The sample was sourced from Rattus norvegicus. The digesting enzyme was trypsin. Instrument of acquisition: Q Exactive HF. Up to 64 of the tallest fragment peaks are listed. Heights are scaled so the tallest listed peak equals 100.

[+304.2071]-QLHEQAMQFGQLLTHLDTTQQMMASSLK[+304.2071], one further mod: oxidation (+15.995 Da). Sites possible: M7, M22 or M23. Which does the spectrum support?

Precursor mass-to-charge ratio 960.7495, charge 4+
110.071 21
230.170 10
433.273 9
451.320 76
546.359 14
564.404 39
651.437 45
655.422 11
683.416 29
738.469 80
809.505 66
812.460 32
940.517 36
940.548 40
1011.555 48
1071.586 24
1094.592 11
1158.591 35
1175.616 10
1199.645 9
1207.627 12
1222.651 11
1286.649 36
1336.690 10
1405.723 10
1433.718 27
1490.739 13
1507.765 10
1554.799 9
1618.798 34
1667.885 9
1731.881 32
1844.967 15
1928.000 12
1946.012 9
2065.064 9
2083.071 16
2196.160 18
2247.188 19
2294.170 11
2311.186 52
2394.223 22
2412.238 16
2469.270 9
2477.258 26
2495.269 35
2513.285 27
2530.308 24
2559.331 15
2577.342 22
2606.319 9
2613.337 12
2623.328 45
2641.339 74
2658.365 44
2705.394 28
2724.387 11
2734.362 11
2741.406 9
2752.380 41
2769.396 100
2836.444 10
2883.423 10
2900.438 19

The ion evidence from b17 at 2311.186, b20 at 2641.339 and b21 at 2769.396 matches a modified M7 and not a modification on M22. It is M7, and not M23, that fits b17 at 2311.186, b20 at 2641.339 and b21 at 2769.396. Modification site M7, peptide [+304.2071]-QLHEQAM[+15.9949]QFGQLLTHLDTTQQMMASSLK[+304.2071].

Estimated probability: 99%
Marked peaks: imm H (110.071); b1 (433.273); y1 (451.320); b2 (546.359); y2 (564.404); y3 (651.437); a3 (655.422); b3 (683.416); y4 (738.469); y5 (809.505); b4 (812.460); b5 (940.517); y6 (940.548); b6 (1011.555); y7 (1071.586); b7-CH4SO (1094.592); b7 (1158.591); y18 2+ (1175.616); y8 (1199.645); b8-CH4SO (1222.651); b8 (1286.649); a9 (1405.723); b9 (1433.718); b10 (1490.739); b11-CH4SO (1554.799); b11 (1618.798); b12-CH4SO (1667.885); b12 (1731.881); b13 (1844.967); b14-H2O (1928.000); b14 (1946.012); b15-H2O (2065.064); b15 (2083.071); b16 (2196.160); b17-CH4SO (2247.188); b17-NH3 (2294.170); b17 (2311.186); b18-H2O (2394.223); b18 (2412.238); b19-H2O (2495.269); b19 (2513.285); b20-CH4SO (2577.342); a20 (2613.337); b20-H2O (2623.328); b20 (2641.339); b21-CH4SO (2705.394); a21 (2741.406); b21-NH3 (2752.380); b21 (2769.396); b22-CH4SO (2836.444); b22-NH3 (2883.423); b22 (2900.438)